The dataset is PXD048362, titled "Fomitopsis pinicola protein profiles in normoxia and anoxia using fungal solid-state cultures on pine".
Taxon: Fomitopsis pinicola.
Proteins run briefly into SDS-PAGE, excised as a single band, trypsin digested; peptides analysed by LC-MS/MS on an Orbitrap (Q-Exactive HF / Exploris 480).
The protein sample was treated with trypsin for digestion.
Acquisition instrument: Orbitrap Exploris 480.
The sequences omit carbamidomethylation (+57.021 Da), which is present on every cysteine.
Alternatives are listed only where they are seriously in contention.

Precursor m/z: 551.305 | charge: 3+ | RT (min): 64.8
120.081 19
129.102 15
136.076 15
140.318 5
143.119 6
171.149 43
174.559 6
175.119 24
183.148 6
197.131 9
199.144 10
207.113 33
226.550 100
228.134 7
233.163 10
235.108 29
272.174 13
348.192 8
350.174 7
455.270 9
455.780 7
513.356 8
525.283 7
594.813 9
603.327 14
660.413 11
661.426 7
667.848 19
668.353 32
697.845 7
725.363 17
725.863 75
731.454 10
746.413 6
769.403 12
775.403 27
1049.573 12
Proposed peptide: SFIVGVGCTAFIKPR, probability 0.99
PTMs: only the fixed ones; Elemental formula: C76H122N20O19S; Bond coverage: 9 of 14; Source protein: Thiolase-like protein (FOMPIDRAFT_1124121, S8E890); Residues whose order the peaks leave open: S1-F2, G5-V6, G7-T9, I12-K13
Peak annotations: a2 = 207.11, b2 = 235.11, y1 = 175.12, Imm-F = 120.08, y11++ = 603.33, y2 = 272.17, y9 = 1049.57, y5 = 660.41, y6 = 731.45, y11-NH3++ = 594.81, b3 = 348.19, y4 = 513.36, y9++ = 525.28